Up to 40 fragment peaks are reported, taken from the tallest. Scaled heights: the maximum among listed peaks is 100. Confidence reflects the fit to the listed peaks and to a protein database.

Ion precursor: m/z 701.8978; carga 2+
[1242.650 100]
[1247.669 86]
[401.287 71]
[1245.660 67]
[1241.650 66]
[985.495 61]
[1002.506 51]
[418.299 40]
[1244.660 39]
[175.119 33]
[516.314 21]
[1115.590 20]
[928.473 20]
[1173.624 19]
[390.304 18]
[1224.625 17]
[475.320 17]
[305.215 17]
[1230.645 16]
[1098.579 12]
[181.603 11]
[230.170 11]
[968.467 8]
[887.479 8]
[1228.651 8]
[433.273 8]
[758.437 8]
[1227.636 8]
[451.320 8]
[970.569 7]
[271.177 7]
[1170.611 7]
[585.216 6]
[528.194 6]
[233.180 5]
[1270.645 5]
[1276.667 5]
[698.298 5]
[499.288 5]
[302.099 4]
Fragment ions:
175.119 → y1 +R
401.287 → y3 +LI
516.314 → y4 +D
928.473 → y8
985.495 → y9 +G
418.299 → b1 +(+304.21)-L
475.320 → b2 +G
758.437 → b5 +PEG
887.479 → b6 +E
1002.506 → b7 +D
1115.590 → b8 +L
271.177 → y2-NH3
499.288 → y4-NH3
968.467 → y9-NH3
390.304 → a1
302.099 → int(GED)
528.194 → int(PEGED)
305.215 → intact tag
Candidate peptides:
1. (+304.21)-LGPEGEDLIR	99%
Modifications: a TMTpro tag on the N-terminus; Elemental formula: C55[13C]7H104N14[15N]2O20; Calculated mass: 1401.7788 Da; Mass error: +1.6 ppm; Matched intensity: 45%; Protein's organism: Mus musculus; Neutral mass: 1401.781 Da

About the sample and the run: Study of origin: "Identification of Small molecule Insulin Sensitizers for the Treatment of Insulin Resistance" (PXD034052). The sample was taken from Mus musculus. Sample conditions: multiplex: pooled TMTpro-16plex channels of mixed experimental conditions. Proteins were subjected to digestion with trypsin. Spectra were acquired by HCD fragmentation; the instrument was Orbitrap Eclipse.